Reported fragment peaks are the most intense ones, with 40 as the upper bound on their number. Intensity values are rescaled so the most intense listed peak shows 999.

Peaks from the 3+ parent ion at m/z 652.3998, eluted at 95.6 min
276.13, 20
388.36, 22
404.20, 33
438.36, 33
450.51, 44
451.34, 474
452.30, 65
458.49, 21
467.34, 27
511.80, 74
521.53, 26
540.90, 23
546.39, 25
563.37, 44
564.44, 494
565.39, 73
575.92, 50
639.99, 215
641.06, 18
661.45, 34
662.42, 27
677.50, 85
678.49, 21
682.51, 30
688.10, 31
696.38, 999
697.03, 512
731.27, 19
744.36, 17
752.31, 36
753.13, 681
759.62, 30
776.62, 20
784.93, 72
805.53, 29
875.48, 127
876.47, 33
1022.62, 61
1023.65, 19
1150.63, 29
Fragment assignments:
451.34,y(1) +K(tmtpro)
564.44,y(2) +L
677.50,y(3) +L
805.53,y(4) +Q
467.34,y(5)^2 +Q
540.90,y(6)^2 +F
875.48,b(5)
438.36,b(5)^2
1022.62,b(6) +F
511.80,b(6)^2
1150.63,b(7) +Q
575.92,b(7)^2
639.99,b(8)^2 +Q
696.38,b(9)^2 +L
753.13,b(10)^2 +L
546.39,y(2)-H2O
452.30,y(1) 13C
565.39,y(2) 13C
678.49,y(3) 13C
876.47,b(5) 13C
1023.65,b(6) 13C
Possible identities: {"(tmtpro)-ITQDIFQQLLK(tmtpro)": "very strong, 99%"}
Chemical formula: C78[13C]14H153N17[15N]4O24
Calculated monoisotopic mass: 1954.1748 Da
Cleavages seen: 6 of 10
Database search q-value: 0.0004
Protein match: Methionine--tRNA ligase, cytoplasmic (MARS1, P56192)
Protein positions: 365-375
Precursor neutral mass: 1954.178 Da
Residues the ladder does not order: I1-I5

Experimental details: The sample was sourced from Homo sapiens. Experimental condition: material: retina (macular punch inferior to fovea); mixed in multiplex: post-mortem interval 12 h and 18 h, 7 donors; fraction: high pH fraction 34% acetonitrile. The protease here was trypsin. Instrument: Orbitrap Eclipse, CID. Expect fragment mass errors of up to 0.5 m/z.